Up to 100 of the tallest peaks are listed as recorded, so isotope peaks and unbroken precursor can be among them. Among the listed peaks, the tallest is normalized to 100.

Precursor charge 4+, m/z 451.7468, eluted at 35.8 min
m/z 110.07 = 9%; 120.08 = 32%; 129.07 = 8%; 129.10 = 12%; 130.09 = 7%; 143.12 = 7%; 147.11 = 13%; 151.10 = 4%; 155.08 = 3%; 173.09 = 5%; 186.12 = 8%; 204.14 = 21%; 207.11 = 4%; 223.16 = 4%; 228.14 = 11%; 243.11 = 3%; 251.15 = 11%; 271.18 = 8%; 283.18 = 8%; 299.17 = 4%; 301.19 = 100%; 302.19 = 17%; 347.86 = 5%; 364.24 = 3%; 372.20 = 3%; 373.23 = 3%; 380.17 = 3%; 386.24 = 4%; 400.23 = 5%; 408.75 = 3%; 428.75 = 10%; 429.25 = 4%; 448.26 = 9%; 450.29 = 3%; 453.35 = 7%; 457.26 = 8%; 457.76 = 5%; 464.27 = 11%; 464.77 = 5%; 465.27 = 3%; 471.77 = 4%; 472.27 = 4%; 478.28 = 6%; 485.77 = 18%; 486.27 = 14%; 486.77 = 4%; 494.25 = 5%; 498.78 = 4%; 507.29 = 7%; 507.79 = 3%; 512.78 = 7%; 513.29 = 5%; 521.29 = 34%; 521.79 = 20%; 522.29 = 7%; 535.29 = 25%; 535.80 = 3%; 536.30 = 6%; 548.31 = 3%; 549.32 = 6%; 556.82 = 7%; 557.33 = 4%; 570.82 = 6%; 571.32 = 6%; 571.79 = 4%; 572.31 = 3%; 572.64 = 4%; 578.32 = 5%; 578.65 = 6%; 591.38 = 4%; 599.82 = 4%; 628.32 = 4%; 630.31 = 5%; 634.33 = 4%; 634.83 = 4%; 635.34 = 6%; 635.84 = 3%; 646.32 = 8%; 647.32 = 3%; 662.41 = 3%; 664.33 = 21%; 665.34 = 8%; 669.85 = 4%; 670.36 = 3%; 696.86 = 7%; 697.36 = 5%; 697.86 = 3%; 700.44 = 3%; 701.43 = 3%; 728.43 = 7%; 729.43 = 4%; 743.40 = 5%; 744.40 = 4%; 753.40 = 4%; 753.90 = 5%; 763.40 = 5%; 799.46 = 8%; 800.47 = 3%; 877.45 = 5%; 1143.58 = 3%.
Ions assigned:
| m/z | ion |
|---|---|
| 110.07 | imm H |
| 120.08 | imm F |
| 129.07 | b2 |
| 129.10 | y1-H2O |
| 130.09 | y1-NH3 |
| 147.11 | y1 |
| 151.10 | y3(2+) |
| 155.08 | internal PG |
| 186.12 | y2-H2O |
| 204.14 | y2 |
| 223.16 | internal LH-CO |
| 228.14 | internal GGI |
| 243.11 | internal QN |
| 251.15 | internal LH |
| 271.18 | a4 |
| 283.18 | y3-H2O |
| 299.17 | b4 |
| 301.19 | y3 |
| 302.19 | y3 isotope |
| 347.86 | b10(3+) |
| 364.24 | internal ILH |
| 380.17 | internal HQN |
| 400.23 | b8(2+) |
| 448.26 | y4 |
| 464.27 | b9(2+) |
| 464.77 | b9(2+) isotope |
| 465.27 | b9(2+) 2nd isotope |
| 494.25 | y9-H2O(2+) |
| 521.29 | b10(2+) |
| 521.79 | b10(2+) isotope |
| 522.29 | b10(2+) 2nd isotope |
| 535.29 | y5 |
| 536.30 | y5 isotope |
| 549.32 | b6 |
| 570.82 | b11(2+) |
| 571.32 | b11(2+) isotope |
| 571.79 | y10(2+) |
| 578.32 | y16(3+) |
| 578.65 | y16(3+) isotope |
| 628.32 | y11(2+) |
| 635.34 | b12(2+) |
| 635.84 | b12(2+) isotope |
| 646.32 | y6-H2O |
| 647.32 | y6-H2O isotope |
| 662.41 | b7 |
| 664.33 | y6 |
| 665.34 | y6 isotope |
| 669.85 | b13-H2O(2+) |
| 670.36 | b13-H2O(2+) isotope |
| 696.86 | y12(2+) |
| 697.36 | y12(2+) isotope |
| 697.86 | y12(2+) 2nd isotope |
| 743.40 | b14-H2O(2+) |
| 753.40 | y13(2+) |
| 753.90 | y13(2+) isotope |
| 763.40 | y7 |
| 799.46 | b8 |
| 800.47 | b8 isotope |
| 877.45 | y8 |
Likeliest peptide: AGGILHIHQNVESFPGK
Estimated confidence: firm
Not ruled out: none
Mods: none; Elemental formula: C81H126N24O23; Error: +8.5 ppm; Explained intensity: 73%; Cleavages seen: 15 of 16; Protein match: tRNA wybutosine-synthesizing protein 2 homolog (TRMT12, Q53H54); Species: Homo sapiens; Observed mass: 1802.958 Da; Stretches of unproven order: G3-I4

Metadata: Species of origin: Homo sapiens. Precursor fragmentation: HCD.